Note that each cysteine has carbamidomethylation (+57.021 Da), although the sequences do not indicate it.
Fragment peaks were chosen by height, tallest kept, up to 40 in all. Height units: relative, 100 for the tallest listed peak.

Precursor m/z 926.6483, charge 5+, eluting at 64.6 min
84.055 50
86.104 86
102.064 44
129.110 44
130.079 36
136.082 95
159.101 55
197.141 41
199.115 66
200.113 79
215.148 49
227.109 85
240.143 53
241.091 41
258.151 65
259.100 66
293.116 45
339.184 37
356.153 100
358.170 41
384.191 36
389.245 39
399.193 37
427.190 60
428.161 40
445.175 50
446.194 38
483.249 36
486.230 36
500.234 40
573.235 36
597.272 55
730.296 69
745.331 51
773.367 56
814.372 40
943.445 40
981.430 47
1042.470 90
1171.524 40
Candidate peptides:
#1 AQIGEWEEVVIAPEEAYGVYESSYLQEVPRDQFEGIELEK [toss-up, 60%]
Peak annotations: 1042.470 -> b9+, 814.372 -> b7+, 389.245 -> y3+

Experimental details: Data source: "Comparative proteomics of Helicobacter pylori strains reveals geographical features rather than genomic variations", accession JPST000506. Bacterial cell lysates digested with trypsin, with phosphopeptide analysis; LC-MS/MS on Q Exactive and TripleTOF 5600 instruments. Sample conditions: organism: Helicobacter pylori. The peptides result from digestion with trypsin.